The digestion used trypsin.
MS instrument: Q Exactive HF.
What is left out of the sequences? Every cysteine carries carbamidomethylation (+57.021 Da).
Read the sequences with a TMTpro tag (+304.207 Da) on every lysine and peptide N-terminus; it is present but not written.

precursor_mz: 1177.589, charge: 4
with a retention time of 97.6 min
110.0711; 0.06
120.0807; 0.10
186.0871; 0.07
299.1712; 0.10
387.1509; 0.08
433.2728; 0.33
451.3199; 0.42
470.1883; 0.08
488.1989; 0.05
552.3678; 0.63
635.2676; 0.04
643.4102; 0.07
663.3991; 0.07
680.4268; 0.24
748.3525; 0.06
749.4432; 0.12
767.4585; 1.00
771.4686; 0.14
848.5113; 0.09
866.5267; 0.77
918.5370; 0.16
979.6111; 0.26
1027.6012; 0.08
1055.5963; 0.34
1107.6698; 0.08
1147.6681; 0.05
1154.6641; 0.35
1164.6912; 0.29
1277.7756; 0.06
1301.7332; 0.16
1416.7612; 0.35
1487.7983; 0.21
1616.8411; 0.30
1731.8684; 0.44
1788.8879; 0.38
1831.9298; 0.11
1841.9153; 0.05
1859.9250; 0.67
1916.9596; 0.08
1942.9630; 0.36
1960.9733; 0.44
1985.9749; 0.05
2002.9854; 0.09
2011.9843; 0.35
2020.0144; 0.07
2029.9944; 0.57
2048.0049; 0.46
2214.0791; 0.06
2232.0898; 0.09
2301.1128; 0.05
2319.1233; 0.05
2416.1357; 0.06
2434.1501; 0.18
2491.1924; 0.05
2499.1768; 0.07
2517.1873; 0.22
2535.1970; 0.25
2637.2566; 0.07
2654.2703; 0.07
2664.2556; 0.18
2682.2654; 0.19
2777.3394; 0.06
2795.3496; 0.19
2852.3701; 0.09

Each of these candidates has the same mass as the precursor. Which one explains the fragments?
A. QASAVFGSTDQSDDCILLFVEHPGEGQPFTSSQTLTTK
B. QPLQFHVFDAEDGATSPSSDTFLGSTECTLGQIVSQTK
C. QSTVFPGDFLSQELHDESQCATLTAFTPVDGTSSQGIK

Choice B, QPLQFHVFDAEDGATSPSSDTFLGSTECTLGQIVSQTK. Ion matches (b and y): 3 for A, 31 for B and 2 for C.

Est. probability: 99%
Peak annotations:
451.3199,y1
552.3678,y2
680.4268,y3
767.4585,y4
866.5267,y5
979.6111,y6
1107.6698,y7
1164.6912,y8
1277.7756,y9
433.2728,b1
643.4102,b3
771.4686,b4
918.5370,b5
1055.5963,b6
1154.6641,b7
1301.7332,b8
1416.7612,b9
1487.7983,b10
1616.8411,b11
1731.8684,b12
1788.8879,b13
1859.9250,b14
1960.9733,b15
2048.0049,b16
2232.0898,b18
2319.1233,b19
2434.1501,b20
2535.1970,b21
2682.2654,b22
2795.3496,b23
2852.3701,b24
663.3991,y3-17
749.4432,y4-18
848.5113,y5-18
1147.6681,y8-17
1841.9153,b14-18
1942.9630,b15-18
2029.9944,b16-18
2214.0791,b18-18
2301.1128,b19-18
2416.1357,b20-18
2517.1873,b21-18
2664.2556,b22-18
2777.3394,b23-18
1027.6012,a6
1831.9298,a14
2020.0144,a16
2654.2703,a22
186.0871,int. GQ
299.1712,int. LGQ
387.1509,int. PSSD
488.1989,int. PSSDT
635.2676,int. PSSDTF
110.0711,immonium H
120.0807,immonium F